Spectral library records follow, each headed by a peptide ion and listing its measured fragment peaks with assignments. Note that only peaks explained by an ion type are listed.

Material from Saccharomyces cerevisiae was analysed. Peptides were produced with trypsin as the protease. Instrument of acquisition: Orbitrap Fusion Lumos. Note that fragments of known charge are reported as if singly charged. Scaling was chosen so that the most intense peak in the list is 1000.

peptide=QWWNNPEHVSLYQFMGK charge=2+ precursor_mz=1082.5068
mz 186.124 intens 83 (y2-H2O)
mz 204.135 intens 384 (y2)
mz 287.151 intens 349 (a2)
mz 292.130 intens 139 (int(YQ))
mz 297.135 intens 190 (b2-H2O)
mz 298.119 intens 77 (b2-NH3)
mz 301.130 intens 130 (int(WN))
mz 315.146 intens 233 (b2)
mz 335.175 intens 437 (y3)
mz 482.244 intens 374 (y4)
mz 484.201 intens 111 (b3-NH3)
mz 501.226 intens 120 (b3)
mz 593.278 intens 124 (y5-NH3)
mz 597.258 intens 111 (b4-H2O)
mz 610.304 intens 179 (y5)
mz 711.301 intens 76 (b5-H2O)
mz 712.289 intens 187 (b5-NH3)
mz 773.366 intens 297 (y6)
mz 886.449 intens 131 (y7)
mz 955.469 intens 138 (y8-H2O)
mz 973.482 intens 234 (y8)
mz 1072.549 intens 270 (y9)
mz 1075.446 intens 235 (b8-NH3)
mz 1092.467 intens 101 (b8)
mz 1173.527 intens 80 (b9-H2O)
mz 1174.512 intens 278 (b9-NH3)
mz 1191.538 intens 157 (b9)
mz 1209.609 intens 346 (y10)
mz 1260.556 intens 120 (b10-H2O)
mz 1261.545 intens 214 (b10-NH3)
mz 1278.566 intens 76 (b10)
mz 1373.641 intens 105 (b11-H2O)
mz 1374.627 intens 299 (b11-NH3)
mz 1391.648 intens 106 (b11)
mz 1435.705 intens 1000 (y12)
mz 1537.692 intens 279 (b12-NH3)
mz 1549.745 intens 197 (y13)
mz 1663.789 intens 162 (y14)
mz 1664.769 intens 151 (b13-H2O)
mz 1812.830 intens 95 (b14-NH3)
mz 1849.869 intens 143 (y15)
Confidence in the match: 0.99

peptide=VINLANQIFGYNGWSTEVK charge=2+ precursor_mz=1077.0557
mz 213.160 intens 222 (b2)
mz 299.172 intens 144 (int(NLA))
mz 327.203 intens 692 (b3)
mz 440.287 intens 231 (b4)
mz 476.272 intens 207 (y4)
mz 563.307 intens 260 (y5)
mz 753.425 intens 225 (b7)
mz 806.403 intens 306 (y7)
mz 920.452 intens 190 (y8)
mz 1140.537 intens 506 (y10)
mz 1287.603 intens 1000 (y11)
mz 1400.689 intens 321 (y12)
mz 1642.798 intens 432 (y14)
mz 1713.827 intens 246 (y15)
Confidence in the match: 0.99